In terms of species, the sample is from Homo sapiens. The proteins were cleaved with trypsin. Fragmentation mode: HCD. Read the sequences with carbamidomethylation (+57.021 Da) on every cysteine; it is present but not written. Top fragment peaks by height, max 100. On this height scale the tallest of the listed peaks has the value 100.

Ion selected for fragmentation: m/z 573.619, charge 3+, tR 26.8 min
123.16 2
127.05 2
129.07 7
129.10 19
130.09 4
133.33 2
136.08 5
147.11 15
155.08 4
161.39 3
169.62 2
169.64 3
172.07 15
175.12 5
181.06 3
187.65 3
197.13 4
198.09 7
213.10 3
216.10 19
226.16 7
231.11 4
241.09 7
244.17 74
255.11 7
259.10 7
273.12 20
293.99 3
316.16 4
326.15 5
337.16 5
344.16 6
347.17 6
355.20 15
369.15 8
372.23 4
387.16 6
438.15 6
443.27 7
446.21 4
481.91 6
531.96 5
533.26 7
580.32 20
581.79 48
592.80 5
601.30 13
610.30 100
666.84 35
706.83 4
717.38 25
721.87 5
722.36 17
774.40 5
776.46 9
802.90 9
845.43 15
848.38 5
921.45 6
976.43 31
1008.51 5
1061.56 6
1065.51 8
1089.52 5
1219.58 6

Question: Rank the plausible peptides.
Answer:
1. (carb)-AGSQLGPGYQHHAQPK - 0.99

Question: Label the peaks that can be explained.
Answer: y1+ = 147.11; y2+ = 244.17; y3+ = 372.23; y4+ = 443.27; y5+ = 580.32; y6+ = 717.38; y7+ = 845.43; y8+ = 1008.51; y9+ = 1065.51; y9++ = 533.26; y10++ = 581.79; y11+ = 1219.58; y11++ = 610.30; y12++ = 666.84; y14++ = 774.40; y15++ = 802.90; b2+ = 172.07; b3+ = 259.10; b4+ = 387.16; y1-H2O+ = 129.10; y1-NH3+ = 130.09; y2-H2O+ = 226.16; y3-NH3+ = 355.20; y13-NH3++ = 722.36; b3-H2O+ = 241.09; b4-H2O+ = 369.15; a3+ = 231.11; internal-GP = 155.08; internal-SQ-H2O = 198.09; internal-SQ = 216.10; internal-GSQ-H2O = 255.11; internal-GSQ = 273.12; internal-HAQ = 337.16; imm(Y) = 136.08

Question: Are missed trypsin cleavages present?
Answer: Missed sites: 0.